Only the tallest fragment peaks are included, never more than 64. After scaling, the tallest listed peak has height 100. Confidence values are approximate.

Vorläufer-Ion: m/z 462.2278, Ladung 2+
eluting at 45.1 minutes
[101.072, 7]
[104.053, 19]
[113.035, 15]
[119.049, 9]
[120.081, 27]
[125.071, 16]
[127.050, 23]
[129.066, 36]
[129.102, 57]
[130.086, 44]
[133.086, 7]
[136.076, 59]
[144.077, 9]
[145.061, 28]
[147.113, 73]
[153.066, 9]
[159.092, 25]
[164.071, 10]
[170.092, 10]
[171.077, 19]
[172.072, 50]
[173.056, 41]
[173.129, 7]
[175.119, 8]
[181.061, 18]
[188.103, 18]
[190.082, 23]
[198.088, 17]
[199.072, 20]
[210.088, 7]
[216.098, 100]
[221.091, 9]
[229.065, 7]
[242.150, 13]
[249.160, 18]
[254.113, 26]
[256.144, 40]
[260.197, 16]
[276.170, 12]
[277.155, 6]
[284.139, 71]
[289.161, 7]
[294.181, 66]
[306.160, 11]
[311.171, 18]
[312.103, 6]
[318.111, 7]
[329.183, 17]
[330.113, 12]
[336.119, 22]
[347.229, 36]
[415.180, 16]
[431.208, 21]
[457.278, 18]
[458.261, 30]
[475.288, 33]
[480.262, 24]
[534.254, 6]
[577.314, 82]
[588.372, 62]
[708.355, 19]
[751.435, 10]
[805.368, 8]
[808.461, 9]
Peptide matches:
#1 TNMPWFK (prob. 99%)
Error: +4.3 ppm; Matched intensity: 43%; Source protein: Elongation factor 1-alpha 1 (eEF1alpha1, P08736); Neutral mass: 922.441 Da; Peptide ends: one end was not made by the enzyme
Peak labels: 104.053 imm(M); 120.081 imm(F); 129.102 y1-H2O+; 130.086 y1-NH3+; 147.113 y1+; 159.092 imm(W); 188.103 a2+; 198.088 b2-H2O+; 199.072 b2-NH3+; 216.098 b2+; 276.170 y2-H2O+; 277.155 y2-NH3+; 289.161 y4++; 294.181 y2+; 330.113 b3-NH3+; 415.180 internal-MPW; 431.208 internal-PWF; 480.262 y3+; 577.314 y4+; 708.355 y5+; 805.368 y6-NH3+

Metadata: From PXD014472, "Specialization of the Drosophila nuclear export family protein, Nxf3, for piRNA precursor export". The sample under study is from Drosophila melanogaster. Experimental condition: strain: w1118; material: ovary; genotype: wild type (control); time: 3-5 days old; treatment: Nxf3 immunoprecipitation; extract: anti-Nxf3 immunoprecipitate, on-bead trypsin digest. Digested with trypsin. Fragmentation by HCD; spectra measured on Q Exactive HF.